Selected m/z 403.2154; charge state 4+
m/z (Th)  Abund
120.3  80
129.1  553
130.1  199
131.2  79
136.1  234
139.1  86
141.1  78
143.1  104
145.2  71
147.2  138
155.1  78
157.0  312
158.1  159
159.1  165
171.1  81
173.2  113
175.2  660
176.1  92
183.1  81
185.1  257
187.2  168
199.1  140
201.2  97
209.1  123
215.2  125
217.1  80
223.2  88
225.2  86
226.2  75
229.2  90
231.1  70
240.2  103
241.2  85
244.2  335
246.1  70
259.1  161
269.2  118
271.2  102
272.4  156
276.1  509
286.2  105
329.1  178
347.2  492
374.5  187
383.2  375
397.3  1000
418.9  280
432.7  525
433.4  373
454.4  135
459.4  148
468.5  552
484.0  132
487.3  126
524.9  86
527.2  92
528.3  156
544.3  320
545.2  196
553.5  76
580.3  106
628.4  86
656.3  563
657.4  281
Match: ERELQHAALGGTATR - 0.99
Calculated mass: 1608.8332 Da | Bond coverage: 11 of 14 | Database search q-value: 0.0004 | Source protein: Secretory carrier-associated membrane protein 3 (SCAMP3, O14828) | Position in protein: 117-131 | Observed mass: 1608.832 Da
Matched peaks: y1-H2O = 157.0; y1 = 175.2; b2-NH3 = 269.2; y2 = 276.1; b2 = 286.2; y3 = 347.2; b6²⁺ = 397.3; b7²⁺ = 432.7; b8²⁺ = 468.5; b9²⁺ = 524.9; b4 = 528.3; b10²⁺ = 553.5; b5 = 656.3; b5 13C = 657.4

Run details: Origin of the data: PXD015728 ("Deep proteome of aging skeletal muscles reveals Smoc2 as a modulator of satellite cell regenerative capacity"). The sample was prepared from Homo sapiens. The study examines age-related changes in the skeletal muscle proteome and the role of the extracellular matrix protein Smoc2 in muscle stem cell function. The proteins were cleaved with trypsin. What were the spectra measured on? Orbitrap Fusion Lumos. Fragment tolerance: 0.5 m/z.